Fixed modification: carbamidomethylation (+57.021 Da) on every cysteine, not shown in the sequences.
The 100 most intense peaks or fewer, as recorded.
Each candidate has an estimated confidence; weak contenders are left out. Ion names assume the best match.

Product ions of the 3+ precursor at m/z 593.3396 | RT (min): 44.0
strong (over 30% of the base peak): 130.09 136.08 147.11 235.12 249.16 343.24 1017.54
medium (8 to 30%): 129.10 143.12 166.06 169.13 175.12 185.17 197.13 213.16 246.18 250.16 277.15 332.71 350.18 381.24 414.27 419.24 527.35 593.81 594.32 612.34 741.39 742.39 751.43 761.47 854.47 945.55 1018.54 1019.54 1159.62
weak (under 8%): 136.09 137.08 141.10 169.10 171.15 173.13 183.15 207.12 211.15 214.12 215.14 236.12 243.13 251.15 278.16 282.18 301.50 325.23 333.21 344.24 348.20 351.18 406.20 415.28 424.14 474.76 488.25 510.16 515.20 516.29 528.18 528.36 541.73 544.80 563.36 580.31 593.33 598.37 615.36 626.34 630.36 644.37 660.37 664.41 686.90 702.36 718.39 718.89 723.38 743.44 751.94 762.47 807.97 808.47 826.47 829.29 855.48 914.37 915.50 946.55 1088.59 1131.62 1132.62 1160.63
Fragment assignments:
y1 +K	147.11
y2 +V	246.18
y3 +P	343.24
y4 +A	414.27
y5 +L	527.35
y6 +H	664.41
y6^2+	332.71
y7 +P	761.47
y7^2+	381.24
y11^2+	630.36
y12^2+ +L	686.90
y13^2+ +E	751.43
y14^2+ +L	807.97
b2 +YL	277.15
b3 +E	406.20
b8	1017.54
b10^2+ +PH	626.34
b12^2+ +LA	718.39
y1-18	129.10
y1-17	130.09
y3-18	325.23
a2	249.16
precursor^3+	593.33
AP-28 internal	141.10
AP internal	169.10
PV-28 internal	169.13
PV internal	197.13
PH-28 internal	207.12
LE-28 internal	215.14
PH internal	235.12
LE internal	243.13
HL internal	251.15
PHL internal	348.20
PHLA internal	419.24
PHLAP internal	516.29
PHLAPV internal	615.36
imm Y	136.08
imm Y iso1	137.08
PH internal iso1	236.12
a2 iso1	250.16
b2 iso1	278.16
y6^2+ iso1	333.21
y3 iso1	344.24
y4 iso1	415.28
y5 iso1	528.36
b12^2+ iso1	718.89
y13^2+ iso1	751.94
y7 iso1	762.47
y14^2+ iso1	808.47
b8 iso1	1018.54
Match: YLELLNRDPHLAPVK, probability 0.98
Formula: C82H132N22O22; Calculated mass: 1776.9887 Da; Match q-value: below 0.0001; Protein: Endonuclease NucS (nucS, A0ABY6IBR6); Organism: Streptomyces peucetius

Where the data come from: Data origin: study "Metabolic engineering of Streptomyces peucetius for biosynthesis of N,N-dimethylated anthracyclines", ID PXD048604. The specimen is from Streptomyces peucetius subsp. caesius. The enzyme used for digestion was trypsin. The spectra come from Q Exactive HF, and fragmentation was by HCD.